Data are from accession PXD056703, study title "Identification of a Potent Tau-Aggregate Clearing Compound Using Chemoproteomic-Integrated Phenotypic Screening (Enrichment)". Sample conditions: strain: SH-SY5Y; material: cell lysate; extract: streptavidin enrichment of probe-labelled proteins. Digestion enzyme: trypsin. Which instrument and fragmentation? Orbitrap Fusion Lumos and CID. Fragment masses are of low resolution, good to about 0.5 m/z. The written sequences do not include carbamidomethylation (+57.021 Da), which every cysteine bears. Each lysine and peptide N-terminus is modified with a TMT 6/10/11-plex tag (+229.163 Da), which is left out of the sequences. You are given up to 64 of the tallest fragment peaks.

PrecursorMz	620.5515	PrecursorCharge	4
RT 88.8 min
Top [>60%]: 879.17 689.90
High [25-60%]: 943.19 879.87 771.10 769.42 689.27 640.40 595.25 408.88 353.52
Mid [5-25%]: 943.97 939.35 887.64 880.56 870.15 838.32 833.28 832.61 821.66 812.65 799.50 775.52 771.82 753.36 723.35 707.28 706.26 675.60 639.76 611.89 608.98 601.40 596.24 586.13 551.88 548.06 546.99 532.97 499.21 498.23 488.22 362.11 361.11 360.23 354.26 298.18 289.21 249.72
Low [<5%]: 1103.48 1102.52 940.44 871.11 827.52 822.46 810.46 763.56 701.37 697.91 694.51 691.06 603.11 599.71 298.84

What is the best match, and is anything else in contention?
VSREDFEWVYTDQPHADR
Confidence: 99%
Alternatives: -

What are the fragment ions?
361.11 → y3
498.23 → y4
249.72 → y4++
595.25 → y5
298.18 → y5++
723.35 → y6
838.32 → y7
939.35 → y8
1102.52 → y9
551.88 → y9++
601.40 → y10++
694.51 → y11++
832.61 → y13++
701.37 → b4
408.88 → b5++
546.99 → b7++
639.76 → b8++
689.27 → b9++
771.10 → b10++
821.66 → b11++
879.17 → b12++
943.19 → b13++
707.28 → b15+++
769.42 → b17+++
706.26 → y6-NH3
870.15 → b12-H2O++
499.21 → y4 M+1
596.24 → y5 M+1
940.44 → y8 M+1

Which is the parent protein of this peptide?
Sphingolipid delta(4)-desaturase DES1 (DEGS1, O15121), residues 5 to 22.

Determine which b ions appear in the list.
b4, b5, b7, b8, b9, b10, b11, b12, b13, b15 and b17.

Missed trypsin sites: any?
Yes; the enzyme missed 1, after R3.